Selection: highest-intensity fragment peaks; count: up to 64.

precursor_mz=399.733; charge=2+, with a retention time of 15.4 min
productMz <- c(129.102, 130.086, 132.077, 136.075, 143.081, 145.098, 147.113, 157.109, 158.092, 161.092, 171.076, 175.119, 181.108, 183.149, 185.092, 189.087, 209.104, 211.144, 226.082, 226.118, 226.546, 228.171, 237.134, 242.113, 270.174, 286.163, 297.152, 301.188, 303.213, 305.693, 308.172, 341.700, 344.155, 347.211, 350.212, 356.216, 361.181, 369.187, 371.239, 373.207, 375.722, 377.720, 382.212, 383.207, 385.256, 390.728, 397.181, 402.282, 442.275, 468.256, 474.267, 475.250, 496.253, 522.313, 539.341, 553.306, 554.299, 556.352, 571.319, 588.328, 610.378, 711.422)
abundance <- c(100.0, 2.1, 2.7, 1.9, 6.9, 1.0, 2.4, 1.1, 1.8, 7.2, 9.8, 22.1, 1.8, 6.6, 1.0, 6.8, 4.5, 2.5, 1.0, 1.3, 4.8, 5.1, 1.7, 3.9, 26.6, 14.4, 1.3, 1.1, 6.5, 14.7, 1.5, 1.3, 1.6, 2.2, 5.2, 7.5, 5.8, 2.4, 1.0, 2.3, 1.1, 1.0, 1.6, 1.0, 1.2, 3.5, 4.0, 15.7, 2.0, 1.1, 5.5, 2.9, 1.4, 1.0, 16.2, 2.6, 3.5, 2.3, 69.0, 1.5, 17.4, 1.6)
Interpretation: STAHVKR
Conf.: 0.99
Formula: C33H59N13O10; Monoisotopic mass: 797.4508 Da; Bonds covered: 6 of 6; Organism: Fervidobacterium pennivorans; Stretches of unproven order: none
Interpreted peaks: 157.109 y1-H2O; 158.092 y1-NH3; 161.092 a2; 171.076 b2-H2O; 175.119 y1; 189.087 b2; 242.113 b3-H2O; 270.174 y4²⁺; 303.213 y2; 305.693 y5²⁺; 308.172 internal AHV; 347.211 y6-H2O²⁺; 356.216 y6²⁺; 369.187 a4; 385.256 y3-NH3; 390.728 precursor-H2O²⁺; 397.181 b4; 402.282 y3; 468.256 a5; 496.253 b5; 522.313 y4-NH3; 539.341 y4; 610.378 y5; 711.422 y6

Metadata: The sample was sourced from Fervidobacterium pennivorans DSM 9078. The sample: strain: DSM 9078; genome: CP003260. Peptides were generated by digestion with trypsin. Acquisition instrument: Orbitrap Exploris 480.